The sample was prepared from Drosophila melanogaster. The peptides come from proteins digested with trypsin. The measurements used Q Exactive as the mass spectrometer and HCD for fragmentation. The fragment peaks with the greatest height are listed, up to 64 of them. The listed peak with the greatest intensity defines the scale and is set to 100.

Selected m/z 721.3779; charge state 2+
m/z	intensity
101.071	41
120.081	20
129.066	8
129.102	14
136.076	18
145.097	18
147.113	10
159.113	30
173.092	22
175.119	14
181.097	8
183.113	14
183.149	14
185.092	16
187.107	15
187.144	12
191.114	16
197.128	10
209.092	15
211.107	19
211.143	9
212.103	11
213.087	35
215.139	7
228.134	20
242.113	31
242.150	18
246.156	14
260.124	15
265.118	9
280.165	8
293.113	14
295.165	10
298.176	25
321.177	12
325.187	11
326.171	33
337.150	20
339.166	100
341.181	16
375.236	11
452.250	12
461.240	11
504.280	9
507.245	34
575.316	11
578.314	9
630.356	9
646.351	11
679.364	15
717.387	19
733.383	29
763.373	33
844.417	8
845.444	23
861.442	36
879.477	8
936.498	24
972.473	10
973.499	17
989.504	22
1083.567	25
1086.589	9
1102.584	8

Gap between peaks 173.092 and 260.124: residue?
The step is 87.032; serine (S) has residue mass 87.032 and matches it.

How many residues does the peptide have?
15 residues in total.

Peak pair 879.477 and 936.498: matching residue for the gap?
The gap equals 57.021 and corresponds to glycine (G), which has a residue mass of 57.021.

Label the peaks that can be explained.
{"147.11": "y1", "321.18": "y3", "578.31": "y6", "679.36": "y7", "879.48": "y9", "936.50": "y10", "1083.57": "y11", "173.09": "b2", "260.12": "b3", "129.10": "y1-H2O", "242.11": "b3-H2O", "341.18": "b4-H2O", "145.10": "a2", "120.08": "Imm-F"}

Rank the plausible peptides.
TASVFGSITSGISSK
Posterior probability: 99%

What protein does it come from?
Uncharacterized protein, isoform O (BcDNA:RH27395, A0A0B4K897), residues 281 to 295 (not unique: other genes encoding it, 3).

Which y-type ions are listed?
y1, y3, y6, y7, y9, y10 and y11.